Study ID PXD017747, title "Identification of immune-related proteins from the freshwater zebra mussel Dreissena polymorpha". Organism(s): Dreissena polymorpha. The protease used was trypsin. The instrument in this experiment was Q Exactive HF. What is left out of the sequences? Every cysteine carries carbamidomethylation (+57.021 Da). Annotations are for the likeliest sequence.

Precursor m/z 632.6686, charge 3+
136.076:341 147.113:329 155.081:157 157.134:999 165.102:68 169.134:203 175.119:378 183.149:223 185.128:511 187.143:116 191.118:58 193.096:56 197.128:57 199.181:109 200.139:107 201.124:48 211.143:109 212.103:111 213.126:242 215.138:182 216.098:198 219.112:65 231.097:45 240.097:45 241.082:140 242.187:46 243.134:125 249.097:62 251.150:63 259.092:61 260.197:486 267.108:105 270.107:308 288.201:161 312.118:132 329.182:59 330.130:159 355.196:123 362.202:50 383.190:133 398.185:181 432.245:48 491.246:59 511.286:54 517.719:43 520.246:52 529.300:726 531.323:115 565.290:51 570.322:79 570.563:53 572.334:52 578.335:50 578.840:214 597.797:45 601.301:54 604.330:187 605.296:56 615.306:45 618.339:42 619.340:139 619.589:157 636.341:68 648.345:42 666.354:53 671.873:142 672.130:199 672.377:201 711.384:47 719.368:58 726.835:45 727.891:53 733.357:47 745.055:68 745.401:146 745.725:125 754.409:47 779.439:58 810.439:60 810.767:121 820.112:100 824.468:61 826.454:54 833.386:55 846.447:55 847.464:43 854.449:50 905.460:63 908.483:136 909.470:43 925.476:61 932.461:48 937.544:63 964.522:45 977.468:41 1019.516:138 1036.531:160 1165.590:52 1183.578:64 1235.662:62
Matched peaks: y1 +K at 147.113, y2 +L at 260.197, y4 +GD at 432.245, y5 +P at 529.300, y6 +H at 666.354, y7 +L at 779.439, y8 +E at 908.483, y11 +AKQ at 1235.662, y11^2 at 618.339, b2 +AL at 185.128, y2-H2O at 242.187, y5-H2O at 511.286, y6-H2O at 648.345, y9-NH3 at 1019.516, a2 at 157.134, internal-PGD at 270.107, internal-EEA-H2O at 312.118, internal-EEA at 330.130, internal-PGDL at 383.190
Candidate sequences:
* ALEEAFAKQELHPGDLK | 99%
PTMs: none
Formula: C85H134N22O27
Calculated monoisotopic mass: 1894.9789 Da
Error: +2.7 ppm
Explained intensity: 36%
Precursor neutral mass: 1894.984 Da
Order taken from the database: A1-L2, E3-F6, A7-Q9, G14-D15